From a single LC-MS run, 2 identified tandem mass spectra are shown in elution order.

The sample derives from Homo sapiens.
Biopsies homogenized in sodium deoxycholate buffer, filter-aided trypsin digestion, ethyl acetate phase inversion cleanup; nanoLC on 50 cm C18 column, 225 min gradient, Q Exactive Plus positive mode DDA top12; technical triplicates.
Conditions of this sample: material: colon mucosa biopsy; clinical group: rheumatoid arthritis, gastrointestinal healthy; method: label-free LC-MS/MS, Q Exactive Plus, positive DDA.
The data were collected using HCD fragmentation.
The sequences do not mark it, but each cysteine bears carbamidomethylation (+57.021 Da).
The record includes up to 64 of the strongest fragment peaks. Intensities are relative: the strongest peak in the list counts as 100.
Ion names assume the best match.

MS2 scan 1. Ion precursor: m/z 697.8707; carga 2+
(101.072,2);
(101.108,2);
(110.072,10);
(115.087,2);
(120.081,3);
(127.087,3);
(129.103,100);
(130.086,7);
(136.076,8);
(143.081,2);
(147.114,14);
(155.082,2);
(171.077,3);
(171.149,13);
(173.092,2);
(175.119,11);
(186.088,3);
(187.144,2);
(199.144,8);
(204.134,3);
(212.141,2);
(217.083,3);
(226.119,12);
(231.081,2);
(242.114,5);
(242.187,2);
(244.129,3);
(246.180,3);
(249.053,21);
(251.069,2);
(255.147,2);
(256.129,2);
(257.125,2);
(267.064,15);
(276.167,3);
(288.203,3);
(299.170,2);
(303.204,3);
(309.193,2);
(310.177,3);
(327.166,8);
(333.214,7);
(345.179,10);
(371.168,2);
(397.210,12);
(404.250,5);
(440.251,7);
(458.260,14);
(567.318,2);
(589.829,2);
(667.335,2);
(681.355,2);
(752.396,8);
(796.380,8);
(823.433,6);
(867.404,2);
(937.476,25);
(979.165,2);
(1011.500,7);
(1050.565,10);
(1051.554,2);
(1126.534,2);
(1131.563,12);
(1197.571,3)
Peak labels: [(147.114, "y1"), (246.180, "y2"), (333.214, "y3"), (404.250, "y4"), (567.318, "y5"), (681.355, "y6"), (752.396, "y7"), (823.433, "y8"), (937.476, "y9"), (1050.565, "y10"), (589.829, "y11²⁺"), (217.083, "b2"), (345.179, "b3"), (458.260, "b4"), (129.103, "y1-H2O"), (130.086, "y1-NH3"), (327.166, "b3-H2O"), (440.251, "b4-H2O"), (1131.563, "b11-H2O"), (257.125, "int(NAA)"), (299.170, "int(INA)"), (371.168, "int(NAAN)"), (101.108, "K immonium"), (136.076, "Y immonium")]
Best candidate: TDKINAANYASVK
ID confidence: 99%

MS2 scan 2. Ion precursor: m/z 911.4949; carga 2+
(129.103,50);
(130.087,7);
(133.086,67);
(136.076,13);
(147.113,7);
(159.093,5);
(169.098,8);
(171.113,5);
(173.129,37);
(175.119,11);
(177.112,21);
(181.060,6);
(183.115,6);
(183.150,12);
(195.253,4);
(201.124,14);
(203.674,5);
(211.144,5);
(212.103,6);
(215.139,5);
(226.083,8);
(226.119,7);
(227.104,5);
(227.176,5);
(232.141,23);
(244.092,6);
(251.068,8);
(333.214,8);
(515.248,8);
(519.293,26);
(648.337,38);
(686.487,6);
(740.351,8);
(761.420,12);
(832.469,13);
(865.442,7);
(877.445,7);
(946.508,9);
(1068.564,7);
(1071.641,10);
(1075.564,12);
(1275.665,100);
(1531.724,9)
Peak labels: [(147.113, "y1"), (333.214, "y3"), (519.293, "y4"), (648.337, "y5"), (761.420, "y6"), (946.508, "y8"), (1275.665, "y11"), (171.113, "b1"), (129.103, "y1-H2O"), (130.087, "y1-NH3"), (159.093, "W immonium")]
Best candidate: (ac)-KTFKSLENAIEWSVK
ID confidence: 98%